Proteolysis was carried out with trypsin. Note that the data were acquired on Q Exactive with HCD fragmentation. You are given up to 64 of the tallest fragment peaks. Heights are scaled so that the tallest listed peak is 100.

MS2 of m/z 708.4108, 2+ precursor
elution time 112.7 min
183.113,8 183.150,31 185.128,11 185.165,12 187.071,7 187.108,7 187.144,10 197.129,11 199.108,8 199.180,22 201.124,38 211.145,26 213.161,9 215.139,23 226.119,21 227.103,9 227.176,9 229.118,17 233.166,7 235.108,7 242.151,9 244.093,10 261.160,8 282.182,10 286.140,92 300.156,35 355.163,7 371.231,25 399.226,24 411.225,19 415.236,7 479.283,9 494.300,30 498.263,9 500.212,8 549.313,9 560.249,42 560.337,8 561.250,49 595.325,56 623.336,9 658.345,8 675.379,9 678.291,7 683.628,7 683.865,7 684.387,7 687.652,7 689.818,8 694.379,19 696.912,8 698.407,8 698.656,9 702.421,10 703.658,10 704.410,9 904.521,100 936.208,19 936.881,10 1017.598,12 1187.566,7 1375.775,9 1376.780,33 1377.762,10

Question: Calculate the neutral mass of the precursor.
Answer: From (m/z − 1.00728) × 2 we get 1414.807 Da.

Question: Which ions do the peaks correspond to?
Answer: [(494.300, "y4"), (623.336, "y5"), (694.379, "y6"), (904.521, "y8"), (1017.598, "y9"), (286.140, "b3"), (399.226, "b4"), (371.231, "a4"), (282.182, "PLA internal"), (300.156, "ADI internal"), (411.225, "PLAE internal")]

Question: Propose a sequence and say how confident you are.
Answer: VADILPLAESFLK (prob. 99%)